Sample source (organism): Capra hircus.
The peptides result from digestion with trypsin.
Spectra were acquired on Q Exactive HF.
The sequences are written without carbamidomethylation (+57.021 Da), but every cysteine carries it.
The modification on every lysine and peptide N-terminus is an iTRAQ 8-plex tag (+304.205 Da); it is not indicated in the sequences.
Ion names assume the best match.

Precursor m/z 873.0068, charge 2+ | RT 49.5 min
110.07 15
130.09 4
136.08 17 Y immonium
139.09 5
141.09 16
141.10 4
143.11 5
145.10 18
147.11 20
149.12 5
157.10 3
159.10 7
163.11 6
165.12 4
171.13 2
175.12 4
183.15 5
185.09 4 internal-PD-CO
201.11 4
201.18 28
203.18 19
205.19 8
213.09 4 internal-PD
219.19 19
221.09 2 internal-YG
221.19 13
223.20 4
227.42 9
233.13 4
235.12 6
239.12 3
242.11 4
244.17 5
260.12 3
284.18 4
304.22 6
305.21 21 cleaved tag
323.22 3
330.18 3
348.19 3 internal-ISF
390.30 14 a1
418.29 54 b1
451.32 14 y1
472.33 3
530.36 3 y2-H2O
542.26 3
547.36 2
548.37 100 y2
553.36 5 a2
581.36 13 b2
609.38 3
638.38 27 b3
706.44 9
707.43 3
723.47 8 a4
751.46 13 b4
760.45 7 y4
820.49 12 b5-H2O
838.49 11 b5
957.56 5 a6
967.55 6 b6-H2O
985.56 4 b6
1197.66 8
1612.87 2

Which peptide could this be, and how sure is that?
- IYGISFPDPK: near certain, 99%

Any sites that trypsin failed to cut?
Missed cleavages: none.

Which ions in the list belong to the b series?
b1, b2, b3, b4, b5 and b6.

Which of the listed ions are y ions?
y1, y2 and y4.

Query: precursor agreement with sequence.
The error is -1.7 ppm, given a calculated m/z of 873.0083.